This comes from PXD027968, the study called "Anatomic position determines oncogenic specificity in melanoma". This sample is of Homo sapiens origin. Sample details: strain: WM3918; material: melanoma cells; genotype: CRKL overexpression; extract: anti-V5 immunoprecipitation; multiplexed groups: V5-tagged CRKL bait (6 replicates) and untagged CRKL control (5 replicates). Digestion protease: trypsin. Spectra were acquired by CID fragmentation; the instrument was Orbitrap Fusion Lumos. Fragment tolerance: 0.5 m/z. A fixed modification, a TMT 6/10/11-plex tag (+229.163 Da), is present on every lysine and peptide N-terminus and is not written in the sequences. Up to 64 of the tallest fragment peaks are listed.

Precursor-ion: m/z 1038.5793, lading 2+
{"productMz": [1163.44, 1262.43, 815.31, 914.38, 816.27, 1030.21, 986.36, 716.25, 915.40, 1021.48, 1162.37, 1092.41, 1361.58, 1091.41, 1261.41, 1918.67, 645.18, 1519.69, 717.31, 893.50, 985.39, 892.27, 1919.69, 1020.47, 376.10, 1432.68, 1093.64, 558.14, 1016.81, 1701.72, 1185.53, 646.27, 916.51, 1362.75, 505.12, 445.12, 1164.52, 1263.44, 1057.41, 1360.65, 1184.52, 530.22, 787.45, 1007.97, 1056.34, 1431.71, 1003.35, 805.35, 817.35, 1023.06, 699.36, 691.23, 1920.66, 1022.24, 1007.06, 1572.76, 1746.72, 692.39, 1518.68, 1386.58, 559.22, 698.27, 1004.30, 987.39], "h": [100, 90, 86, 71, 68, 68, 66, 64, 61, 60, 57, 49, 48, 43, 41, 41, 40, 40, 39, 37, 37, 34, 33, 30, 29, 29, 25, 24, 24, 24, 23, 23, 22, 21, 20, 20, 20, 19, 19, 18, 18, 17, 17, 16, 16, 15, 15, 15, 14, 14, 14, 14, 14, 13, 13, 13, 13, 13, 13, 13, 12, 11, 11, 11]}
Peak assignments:
y1: 376.10
y2: 505.12
y3: 691.23
y4: 805.35
y5: 892.27
y6: 1020.47
y7: 1091.41
y8: 1162.37
y9: 1261.41
y10: 1360.65
y11: 1431.71
y12: 1518.68
b2: 445.12
b3: 558.14
b4: 645.18
b5: 716.25
b6: 815.31
b7: 914.38
b8: 985.39
b9: 1056.34
b10: 1184.52
y6-NH3: 1003.35
b5-H2O: 698.27
b5-NH3: 699.36
a3: 530.22
precursor-NH3++: 1030.21
b3 M+1: 559.22
b4 M+1: 646.27
b5 M+1: 717.31
y6-NH3 M+1: 1004.30
Best candidate: TNLSAVVAAQSNWEK - confident
Bond coverage: 13 of 14
Source protein: Signal recognition particle subunit SRP72 (SRP72, O76094)
Taxon: Homo sapiens